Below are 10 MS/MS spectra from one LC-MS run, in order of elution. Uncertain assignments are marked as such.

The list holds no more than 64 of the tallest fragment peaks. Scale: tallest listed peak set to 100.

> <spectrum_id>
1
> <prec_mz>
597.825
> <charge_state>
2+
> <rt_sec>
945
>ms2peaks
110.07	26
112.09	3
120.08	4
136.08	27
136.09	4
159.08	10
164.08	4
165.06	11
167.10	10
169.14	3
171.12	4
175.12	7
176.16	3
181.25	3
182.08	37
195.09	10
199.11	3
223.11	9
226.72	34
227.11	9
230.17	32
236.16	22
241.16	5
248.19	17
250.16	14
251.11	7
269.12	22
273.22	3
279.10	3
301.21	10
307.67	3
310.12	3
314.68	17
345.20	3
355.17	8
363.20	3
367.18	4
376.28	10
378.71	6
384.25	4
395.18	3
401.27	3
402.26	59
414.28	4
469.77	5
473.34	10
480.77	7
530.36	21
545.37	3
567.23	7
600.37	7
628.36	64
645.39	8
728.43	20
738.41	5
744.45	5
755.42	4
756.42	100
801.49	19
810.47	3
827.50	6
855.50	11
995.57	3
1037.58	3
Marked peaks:
m/z 182.08: y1 +Y
m/z 269.12: y2 +S
m/z 301.21: b1 +(tmt)-A
m/z 402.26: b2 +T
m/z 628.36: b4 +PE
m/z 756.42: b5 +Q
m/z 855.50: b6 +V
m/z 251.11: y2-H2O
m/z 384.25: b2-H2O
m/z 738.41: b5-H2O
m/z 273.22: a1
m/z 600.37: a4
m/z 728.43: a5
m/z 827.50: a6
m/z 159.08: int(AS)
m/z 171.12: int(VA)
m/z 199.11: int(TP)
m/z 227.11: int(PE)
m/z 355.17: int(PEQ)
m/z 136.08: imm Y
m/z 230.17: intact tag
Candidate peptides:
  (tmt)-ATPEQVASY [confident]
Bond coverage: 7 of 8

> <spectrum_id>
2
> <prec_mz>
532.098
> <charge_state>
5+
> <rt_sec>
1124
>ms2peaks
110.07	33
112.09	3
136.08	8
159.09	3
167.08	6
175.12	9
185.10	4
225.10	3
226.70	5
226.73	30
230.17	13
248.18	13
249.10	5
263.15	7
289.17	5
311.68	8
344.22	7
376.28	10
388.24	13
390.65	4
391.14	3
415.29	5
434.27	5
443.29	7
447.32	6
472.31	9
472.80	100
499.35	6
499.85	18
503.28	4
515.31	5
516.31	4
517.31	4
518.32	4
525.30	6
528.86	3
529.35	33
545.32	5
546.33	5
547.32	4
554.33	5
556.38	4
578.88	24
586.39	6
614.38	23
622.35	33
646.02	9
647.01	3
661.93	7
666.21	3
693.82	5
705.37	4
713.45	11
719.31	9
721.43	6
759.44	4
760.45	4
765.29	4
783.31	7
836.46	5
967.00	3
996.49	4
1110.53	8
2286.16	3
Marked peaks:
m/z 175.12: y1 +R
m/z 289.17: y2 +N
m/z 388.24: y3 +V
m/z 525.30: y4 +H
m/z 263.15: y4^2+
m/z 622.35: y5 +P
m/z 311.68: y5^2+
m/z 721.43: y6 +V
m/z 836.46: y7 +D
m/z 996.49: y8 +C(cam)
m/z 1110.53: y9 +N
m/z 415.29: b3^2+ +(tmt)-K(tmt)LE
m/z 472.80: b4^2+ +D
m/z 529.35: b5^2+ +I
m/z 578.88: b6^2+ +V
m/z 661.93: b8^2+ +PS(-h2o)
m/z 516.31: b10^3+ +SH
m/z 554.33: b11^3+ +N
m/z 646.02: b13^3+ +C(cam)D
m/z 693.82: y12-NH3^2+
m/z 167.08: int(PS(-h2o))
m/z 225.10: int(SH)
m/z 110.07: imm H
m/z 112.09: imm R-NH3
m/z 230.17: intact tag
Candidate peptides:
  (tmt)-K(tmt)LEDIVPS(-h2o)SHNC(cam)DVPHVNR [leaning]
  (tmt)-K(tmt)LEDIVPSS(-h2o)HNC(cam)DVPHVNR [doubtful]

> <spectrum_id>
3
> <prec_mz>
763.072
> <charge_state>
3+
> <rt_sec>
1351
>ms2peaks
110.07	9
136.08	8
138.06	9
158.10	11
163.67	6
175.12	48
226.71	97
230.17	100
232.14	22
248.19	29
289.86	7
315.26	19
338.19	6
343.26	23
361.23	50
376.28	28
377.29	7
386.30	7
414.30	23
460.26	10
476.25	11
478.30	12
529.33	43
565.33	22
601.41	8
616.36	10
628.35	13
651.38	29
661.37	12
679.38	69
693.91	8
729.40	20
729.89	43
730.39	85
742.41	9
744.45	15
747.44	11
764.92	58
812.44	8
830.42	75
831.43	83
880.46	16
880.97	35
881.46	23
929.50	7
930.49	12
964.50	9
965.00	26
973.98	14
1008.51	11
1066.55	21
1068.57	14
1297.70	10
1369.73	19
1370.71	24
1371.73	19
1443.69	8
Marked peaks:
m/z 175.12: y1 +R
m/z 361.23: y3 +SV
m/z 476.25: y4 +D
m/z 830.42: y7 +PQE
m/z 343.26: b1 +(tmt)-L
m/z 414.30: b2 +A
m/z 529.33: b3 +N(deam)
m/z 616.36: b4 +S
m/z 729.40: b12^2+
m/z 158.10: y1-NH3
m/z 964.50: y18-NH3^2+
m/z 812.44: b6-H2O
m/z 315.26: a1
m/z 386.30: a2
m/z 230.17: intact tag
Candidate peptides:
  (tmt)-LAN(deam)SVDVGSLRDPQEDSVR [confident]
Bond coverage: 8 of 18

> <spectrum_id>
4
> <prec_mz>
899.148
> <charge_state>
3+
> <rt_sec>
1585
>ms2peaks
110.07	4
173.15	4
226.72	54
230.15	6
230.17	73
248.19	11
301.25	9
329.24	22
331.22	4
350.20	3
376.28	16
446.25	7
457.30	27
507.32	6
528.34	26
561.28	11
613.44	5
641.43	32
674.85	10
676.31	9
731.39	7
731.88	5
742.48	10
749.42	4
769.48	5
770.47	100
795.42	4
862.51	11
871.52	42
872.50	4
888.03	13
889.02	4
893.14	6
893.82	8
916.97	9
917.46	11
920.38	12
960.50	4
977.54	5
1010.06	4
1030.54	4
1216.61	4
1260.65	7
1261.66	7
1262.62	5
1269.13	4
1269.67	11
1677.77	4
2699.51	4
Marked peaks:
m/z 376.28: y1 +K(tmt)
m/z 507.32: y2 +M
m/z 749.42: y4 +NQ
m/z 862.51: y5 +L
m/z 977.54: y6 +D
m/z 888.03: y11^2+
m/z 1010.06: y13^2+ +ED
m/z 331.22: b1 +(tmt)-T
m/z 446.25: b2 +D
m/z 561.28: b3 +D
m/z 676.31: b4 +D
m/z 920.38: b6 +ED
m/z 674.85: b8^2+ +AK(tmt)
m/z 731.39: b9^2+ +L
m/z 795.42: b10^2+ +Q
m/z 916.97: b12^2+ +QD
m/z 1030.54: b14^2+ +LN
m/z 960.50: y6-NH3
m/z 893.14: precursor-NH3^3+
m/z 230.17: intact tag
m/z 917.46: b12^2+ isotope
Candidate peptides:
  (tmt)-TDDDEDAK(tmt)LQQDLNQMK(tmt) via the M+1 peak [confident]
Bond coverage: 14 of 16

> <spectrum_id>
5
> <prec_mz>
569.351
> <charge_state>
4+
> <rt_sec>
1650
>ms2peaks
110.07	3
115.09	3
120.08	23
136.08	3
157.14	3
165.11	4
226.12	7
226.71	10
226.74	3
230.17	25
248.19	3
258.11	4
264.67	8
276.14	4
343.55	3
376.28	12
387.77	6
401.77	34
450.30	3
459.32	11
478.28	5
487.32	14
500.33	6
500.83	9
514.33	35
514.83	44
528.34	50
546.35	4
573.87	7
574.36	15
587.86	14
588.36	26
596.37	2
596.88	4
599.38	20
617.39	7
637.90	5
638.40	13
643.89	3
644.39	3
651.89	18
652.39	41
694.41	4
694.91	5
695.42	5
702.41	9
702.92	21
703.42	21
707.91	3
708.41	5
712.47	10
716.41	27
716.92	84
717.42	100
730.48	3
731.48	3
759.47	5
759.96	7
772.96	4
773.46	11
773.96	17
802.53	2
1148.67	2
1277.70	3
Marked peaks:
m/z 376.28: y1 +K(tmt)
m/z 459.32: y2 +T(-h2o)
m/z 546.35: y3 +S
m/z 617.39: y4 +A
m/z 730.48: y5 +I
m/z 802.53: b3 +(tmt)-TNK(tmt)
m/z 401.77: b3^2+
m/z 450.30: b4^2+ +P
m/z 514.33: b5^2+ +Q
m/z 587.86: b6^2+ +F
m/z 651.89: b7^2+ +Q
m/z 716.41: b8^2+ +E
m/z 772.96: b9^2+ +I
m/z 528.34: y3-H2O
m/z 264.67: y3-H2O^2+
m/z 599.38: y4-H2O
m/z 712.47: y5-H2O
m/z 120.08: imm F
m/z 230.17: intact tag
m/z 514.83: b5^2+ isotope
Candidate peptides:
  (tmt)-TNK(tmt)PQFQEIIAST(-h2o)K(tmt) [fairly confident]
Bond coverage: 11 of 13
Taxon: Arabidopsis thaliana

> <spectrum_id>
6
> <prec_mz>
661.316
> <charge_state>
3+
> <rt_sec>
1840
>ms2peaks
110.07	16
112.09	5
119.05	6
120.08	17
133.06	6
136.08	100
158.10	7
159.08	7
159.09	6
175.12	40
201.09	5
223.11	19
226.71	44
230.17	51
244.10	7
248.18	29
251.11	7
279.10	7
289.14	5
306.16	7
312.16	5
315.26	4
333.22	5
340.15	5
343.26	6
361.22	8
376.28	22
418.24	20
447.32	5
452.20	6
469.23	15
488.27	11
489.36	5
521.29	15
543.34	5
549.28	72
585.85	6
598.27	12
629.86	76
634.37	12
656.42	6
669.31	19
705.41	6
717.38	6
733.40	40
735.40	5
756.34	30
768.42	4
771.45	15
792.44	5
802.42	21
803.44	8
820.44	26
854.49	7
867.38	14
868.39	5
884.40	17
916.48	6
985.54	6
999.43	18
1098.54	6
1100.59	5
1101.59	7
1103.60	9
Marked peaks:
m/z 175.12: y1 +R
m/z 306.16: y2 +M
m/z 469.23: y3 +Y
m/z 598.27: y4 +E
m/z 669.31: y5 +A
m/z 756.34: y6 +S
m/z 884.40: y7 +Q
m/z 999.43: y8 +D
m/z 361.22: b1 +(tmt)-M
m/z 418.24: b2 +G
m/z 549.28: b3 +M
m/z 733.40: b5 +LA
m/z 820.44: b6 +S
m/z 1098.54: b8 +YD
m/z 158.10: y1-NH3
m/z 289.14: y2-NH3
m/z 452.20: y3-NH3
m/z 867.38: y7-NH3
m/z 802.42: b6-H2O
m/z 333.22: a1
m/z 521.29: a3
m/z 705.41: a5
m/z 792.44: a6
m/z 159.08: int(AS)
m/z 201.09: int(AE)
m/z 223.11: int(SY-CO)
m/z 244.10: int(DQ)
m/z 251.11: int(SY)
m/z 279.10: int(YD)
m/z 112.09: imm R-NH3
m/z 136.08: imm Y
m/z 230.17: intact tag
m/z 803.44: b6-H2O isotope
m/z 868.39: y7-NH3 isotope
Candidate peptides:
  (tmt)-MGMLASYDQSAEYMR [confident]
Bond coverage: 13 of 14

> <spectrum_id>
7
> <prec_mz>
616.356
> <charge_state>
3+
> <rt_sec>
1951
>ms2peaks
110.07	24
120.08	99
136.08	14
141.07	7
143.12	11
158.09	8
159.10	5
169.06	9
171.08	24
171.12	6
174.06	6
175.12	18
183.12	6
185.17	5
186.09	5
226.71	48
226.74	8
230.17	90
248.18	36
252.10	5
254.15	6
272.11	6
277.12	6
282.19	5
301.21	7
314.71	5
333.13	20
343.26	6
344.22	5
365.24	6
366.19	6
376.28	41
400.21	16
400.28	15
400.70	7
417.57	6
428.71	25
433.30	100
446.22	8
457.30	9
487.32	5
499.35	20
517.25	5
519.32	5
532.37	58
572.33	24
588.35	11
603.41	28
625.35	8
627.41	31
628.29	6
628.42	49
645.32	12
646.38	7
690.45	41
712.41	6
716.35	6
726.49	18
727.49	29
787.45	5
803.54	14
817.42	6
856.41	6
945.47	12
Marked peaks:
m/z 376.28: y1 +K(tmt)
m/z 433.30: y2 +G
m/z 532.37: y3 +V
m/z 603.41: y4 +A
m/z 690.45: y5 +S
m/z 803.54: y6 +L
m/z 487.32: y8^2+ +AV
m/z 186.09: b2 +NA
m/z 333.13: b3 +M(ox)
m/z 446.22: b4 +L
m/z 517.25: b5 +A
m/z 716.35: b8 +GAA
m/z 945.47: b11 +TGA
m/z 169.06: b2-NH3
m/z 628.29: b7-NH3
m/z 856.41: b10-H2O
m/z 158.09: a2
m/z 230.17: intact tag
Candidate peptides:
  NAM(ox)LAGAATGAVLSAVGK(tmt) [confident]
Bond coverage: 13 of 17
Taxon: Arabidopsis thaliana

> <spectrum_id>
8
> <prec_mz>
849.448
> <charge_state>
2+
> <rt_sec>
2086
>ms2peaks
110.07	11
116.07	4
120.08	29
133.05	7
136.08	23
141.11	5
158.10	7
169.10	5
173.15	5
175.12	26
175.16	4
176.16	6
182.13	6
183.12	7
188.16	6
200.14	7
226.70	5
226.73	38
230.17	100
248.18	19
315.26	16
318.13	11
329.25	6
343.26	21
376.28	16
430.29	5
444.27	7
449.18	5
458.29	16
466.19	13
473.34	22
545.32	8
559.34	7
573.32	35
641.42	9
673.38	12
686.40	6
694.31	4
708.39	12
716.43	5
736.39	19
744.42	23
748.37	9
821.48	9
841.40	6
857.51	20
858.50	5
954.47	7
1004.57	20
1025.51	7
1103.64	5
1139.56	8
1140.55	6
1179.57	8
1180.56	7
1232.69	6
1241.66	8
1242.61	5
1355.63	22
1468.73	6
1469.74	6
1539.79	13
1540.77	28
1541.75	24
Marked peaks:
m/z 175.12: y1 +R
m/z 466.19: y3 +MC(cam)
m/z 694.31: y5 +VE
m/z 841.40: y6 +F
m/z 954.47: y7 +L
m/z 1025.51: y8 +A
m/z 1139.56: y9 +N
m/z 1355.63: y11 +SE
m/z 343.26: b1 +(tmt)-L
m/z 430.29: b2 +S
m/z 559.34: b3 +E
m/z 673.38: b4 +N
m/z 744.42: b5 +A
m/z 857.51: b6 +L
m/z 1004.57: b7 +F
m/z 1103.64: b8 +V
m/z 1232.69: b9 +E
m/z 158.10: y1-NH3
m/z 318.13: y2-NH3
m/z 449.18: y3-NH3
m/z 315.26: a1
m/z 716.43: a5
m/z 120.08: imm F
m/z 133.05: imm C(cam)
m/z 230.17: intact tag
m/z 858.50: b6 isotope
m/z 1140.55: y9 isotope
Candidate peptides:
  (tmt)-LSENALFVEMC(cam)R [confident]
Bond coverage: 10 of 11

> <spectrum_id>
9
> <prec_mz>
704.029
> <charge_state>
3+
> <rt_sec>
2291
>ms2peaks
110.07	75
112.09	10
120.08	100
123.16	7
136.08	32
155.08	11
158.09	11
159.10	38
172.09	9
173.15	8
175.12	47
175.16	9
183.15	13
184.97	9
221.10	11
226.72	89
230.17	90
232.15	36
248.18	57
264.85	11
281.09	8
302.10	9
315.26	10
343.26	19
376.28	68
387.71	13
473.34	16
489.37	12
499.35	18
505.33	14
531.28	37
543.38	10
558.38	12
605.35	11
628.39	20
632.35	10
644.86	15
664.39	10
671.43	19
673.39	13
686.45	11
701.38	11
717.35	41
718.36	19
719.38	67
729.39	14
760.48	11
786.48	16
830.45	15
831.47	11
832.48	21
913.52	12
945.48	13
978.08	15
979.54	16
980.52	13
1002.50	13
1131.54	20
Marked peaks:
m/z 175.12: y1 +R
m/z 632.35: y5
m/z 719.38: y6 +S
m/z 832.48: y7 +I
m/z 979.54: y8 +F
m/z 531.28: b3 +(tmt)-DDA
m/z 717.35: b4 +W
m/z 830.45: b5 +L
m/z 945.48: b6 +D
m/z 1002.50: b7 +G
m/z 1131.54: b8 +E
m/z 158.09: y1-NH3
m/z 701.38: y6-H2O
m/z 302.10: int(DGE)
m/z 112.09: imm R-NH3
m/z 120.08: imm F
m/z 159.10: imm W
m/z 230.17: intact tag
m/z 718.36: b4 isotope
Candidate peptides:
  (tmt)-DDAWLDGEFISTVQQ(deam)R [leaning]
  (tmt)-DDAWLDGEFISTVQ(deam)QR [doubtful]

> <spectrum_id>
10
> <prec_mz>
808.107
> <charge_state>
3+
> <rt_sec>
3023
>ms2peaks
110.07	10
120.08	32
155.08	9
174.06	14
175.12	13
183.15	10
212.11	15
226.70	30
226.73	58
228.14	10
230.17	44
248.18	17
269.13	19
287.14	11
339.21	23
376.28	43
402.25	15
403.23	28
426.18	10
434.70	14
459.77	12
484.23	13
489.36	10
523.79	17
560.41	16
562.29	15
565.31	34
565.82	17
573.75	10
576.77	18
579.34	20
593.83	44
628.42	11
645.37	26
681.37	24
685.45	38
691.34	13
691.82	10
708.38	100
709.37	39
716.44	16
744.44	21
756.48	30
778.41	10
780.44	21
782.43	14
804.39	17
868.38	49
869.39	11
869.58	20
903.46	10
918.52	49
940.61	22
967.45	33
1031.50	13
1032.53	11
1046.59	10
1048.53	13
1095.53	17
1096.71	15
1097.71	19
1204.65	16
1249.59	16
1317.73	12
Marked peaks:
m/z 175.12: y1 +R
m/z 402.25: y4 +GAV
m/z 628.42: y6 +LL
m/z 685.45: y7 +G
m/z 756.48: y8 +A
m/z 869.58: y9 +I
m/z 940.61: y10 +A
m/z 1096.71: y12 +GV
m/z 868.38: b5
m/z 967.45: b6 +V
m/z 1095.53: b7 +Q
m/z 804.39: b5-CH4SO
m/z 903.46: b6-CH4SO
m/z 1031.50: b7-CH4SO
m/z 228.14: int(AGV)
m/z 269.13: int(QGT-H2O)
m/z 287.14: int(QGT)
m/z 120.08: imm F
m/z 230.17: intact tag
m/z 869.39: b5 isotope
m/z 1097.71: y12 isotope
Candidate peptides:
  (tmt)-M(ox)FNDDVQGTAGVAIAGLLGAVR via the M+2 peak [fairly confident]
Bond coverage: 11 of 21
Taxon: Arabidopsis thaliana

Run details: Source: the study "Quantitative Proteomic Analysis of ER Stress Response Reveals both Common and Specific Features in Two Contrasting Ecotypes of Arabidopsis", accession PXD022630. The analysed material came from Arabidopsis thaliana. Recorded for this sample: material: whole seedlings. Proteins were cut into peptides with trypsin. Spectra from Q Exactive, fragmentation method HCD.